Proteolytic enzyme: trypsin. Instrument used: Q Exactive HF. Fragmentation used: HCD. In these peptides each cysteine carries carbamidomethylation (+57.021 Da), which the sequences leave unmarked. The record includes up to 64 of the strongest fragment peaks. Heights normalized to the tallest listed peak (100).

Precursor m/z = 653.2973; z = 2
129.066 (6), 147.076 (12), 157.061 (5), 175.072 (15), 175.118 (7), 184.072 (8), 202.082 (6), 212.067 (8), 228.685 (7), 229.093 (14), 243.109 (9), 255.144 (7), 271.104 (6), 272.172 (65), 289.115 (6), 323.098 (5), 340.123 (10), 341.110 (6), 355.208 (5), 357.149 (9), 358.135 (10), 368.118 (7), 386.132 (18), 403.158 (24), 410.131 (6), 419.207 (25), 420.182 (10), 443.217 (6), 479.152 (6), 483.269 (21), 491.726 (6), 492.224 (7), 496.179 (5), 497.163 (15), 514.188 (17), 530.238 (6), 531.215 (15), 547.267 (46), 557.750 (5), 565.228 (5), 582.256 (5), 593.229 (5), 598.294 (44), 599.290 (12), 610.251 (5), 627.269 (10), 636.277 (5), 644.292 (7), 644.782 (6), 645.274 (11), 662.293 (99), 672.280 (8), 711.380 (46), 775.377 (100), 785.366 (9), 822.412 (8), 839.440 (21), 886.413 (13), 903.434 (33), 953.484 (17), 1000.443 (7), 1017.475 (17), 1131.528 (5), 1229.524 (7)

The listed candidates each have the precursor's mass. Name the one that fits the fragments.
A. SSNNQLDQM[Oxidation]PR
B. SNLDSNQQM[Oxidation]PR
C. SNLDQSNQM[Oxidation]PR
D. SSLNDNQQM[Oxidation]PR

The answer is A. b and y ion matches: 14 for A, 5 for B, 6 for C and 6 for D.

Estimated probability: 0.99
Peak assignments: a2 at 147.076, b2-18 at 157.061, b2 at 175.072, y1 at 175.118, int(SN-18) at 184.072, int(SN) at 202.082, int(NN) at 229.093, int(NQ) at 243.109, y2-17 at 255.144, b3-18 at 271.104, y2 at 272.172, b3 at 289.115, y3-64 at 355.208, int(NNQ) at 357.149, b4-17 at 386.132, b4 at 403.158, y3 at 419.207, y7-18^2 at 443.217, y4-64 at 483.269, b5-17 at 514.188, y4-17 at 530.238, b5 at 531.215, y4 at 547.267, y9-17^2 at 557.750, y5-64 at 598.294, b6-17 at 627.269, b6 at 644.292, precursor-17^2 at 644.782, y5-17 at 645.274, y5 at 662.293, y6-64 at 711.380, y6 at 775.377, y7-64 at 839.440, y7-17 at 886.413, y7 at 903.434, y8-64 at 953.484, y8-17 at 1000.443, y8 at 1017.475, y9 at 1131.528